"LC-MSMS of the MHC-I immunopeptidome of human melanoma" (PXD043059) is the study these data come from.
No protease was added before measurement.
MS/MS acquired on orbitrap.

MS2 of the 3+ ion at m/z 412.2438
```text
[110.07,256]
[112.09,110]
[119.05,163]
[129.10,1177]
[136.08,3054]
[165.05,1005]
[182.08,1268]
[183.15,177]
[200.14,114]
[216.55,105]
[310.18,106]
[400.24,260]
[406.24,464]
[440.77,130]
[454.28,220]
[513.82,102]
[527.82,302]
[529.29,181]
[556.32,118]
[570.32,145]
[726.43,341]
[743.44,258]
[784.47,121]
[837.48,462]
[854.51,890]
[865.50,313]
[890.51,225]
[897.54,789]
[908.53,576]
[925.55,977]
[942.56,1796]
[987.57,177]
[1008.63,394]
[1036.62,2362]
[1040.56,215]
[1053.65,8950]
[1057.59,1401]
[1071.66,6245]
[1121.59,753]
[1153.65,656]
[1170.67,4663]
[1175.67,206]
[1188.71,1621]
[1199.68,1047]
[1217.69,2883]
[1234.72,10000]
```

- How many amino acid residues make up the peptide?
  A total of 9 residues.

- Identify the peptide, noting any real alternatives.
  RIYHRKAKY - almost certain, 99%

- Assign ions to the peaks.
  182.08 (y1+ +Y) | 310.18 (y2+ +K) | 570.32 (b4+) | 726.43 (b5+ +R) | 854.51 (b6+ +K) | 925.55 (b7+ +A) | 1053.65 (b8+ +K) | 837.48 (b6-NH3+) | 908.53 (b7-NH3+) | 454.28 (b7-H2O++) | 1036.62 (b8-NH3+) | 406.24 (prec-H2O+++) | 1234.72 (prec+) | 110.07 (imm H) | 112.09 (imm R-NH3) | 136.08 (imm Y)

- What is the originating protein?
  Double-strand-break repair protein rad21 homolog (RAD21, O60216), residues 65 to 73.